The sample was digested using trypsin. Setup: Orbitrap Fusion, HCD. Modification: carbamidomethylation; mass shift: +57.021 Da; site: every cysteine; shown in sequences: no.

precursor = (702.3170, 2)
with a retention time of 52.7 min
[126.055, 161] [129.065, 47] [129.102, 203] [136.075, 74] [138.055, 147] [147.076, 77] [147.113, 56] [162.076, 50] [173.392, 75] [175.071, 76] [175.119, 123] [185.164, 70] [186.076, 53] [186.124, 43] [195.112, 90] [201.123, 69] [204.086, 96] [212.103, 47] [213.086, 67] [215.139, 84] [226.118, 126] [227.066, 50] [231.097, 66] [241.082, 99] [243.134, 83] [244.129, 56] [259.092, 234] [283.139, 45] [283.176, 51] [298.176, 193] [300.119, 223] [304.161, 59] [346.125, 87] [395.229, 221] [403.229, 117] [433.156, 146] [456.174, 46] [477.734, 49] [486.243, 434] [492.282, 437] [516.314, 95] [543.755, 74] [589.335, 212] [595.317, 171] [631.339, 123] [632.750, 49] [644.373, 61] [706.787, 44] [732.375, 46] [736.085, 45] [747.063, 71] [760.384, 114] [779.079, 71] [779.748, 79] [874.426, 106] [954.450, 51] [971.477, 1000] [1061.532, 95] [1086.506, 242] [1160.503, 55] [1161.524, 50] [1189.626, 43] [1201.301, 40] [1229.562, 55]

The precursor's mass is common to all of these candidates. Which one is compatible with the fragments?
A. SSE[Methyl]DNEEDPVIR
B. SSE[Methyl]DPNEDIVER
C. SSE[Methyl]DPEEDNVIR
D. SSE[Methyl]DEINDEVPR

SSE[Methyl]DPNEDIVER, candidate B. The b and y ions that match come to 8 for A, 14 for B, 9 for C and 8 for D.

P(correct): 90%
Ions assigned:
m/z 175.119: y1 +R
m/z 304.161: y2 +E
m/z 403.229: y3 +V
m/z 516.314: y4 +I
m/z 631.339: y5 +D
m/z 760.384: y6 +E
m/z 874.426: y7 +N
m/z 971.477: y8 +P
m/z 486.243: y8++
m/z 1086.506: y9 +D
m/z 543.755: y9++
m/z 1229.562: y10 +E[Methyl]
m/z 175.071: b2 +SS
m/z 433.156: b4 +E[Methyl]D
m/z 954.450: y8-NH3
m/z 477.734: y8-NH3++
m/z 300.119: b3-H2O
m/z 147.076: a2
m/z 212.103: PN internal
m/z 213.086: DP internal
m/z 231.097: SE[Methyl] internal
m/z 241.082: E[Methyl]D-H2O internal
m/z 259.092: E[Methyl]D internal
m/z 346.125: SE[Methyl]D internal
m/z 456.174: DPNE internal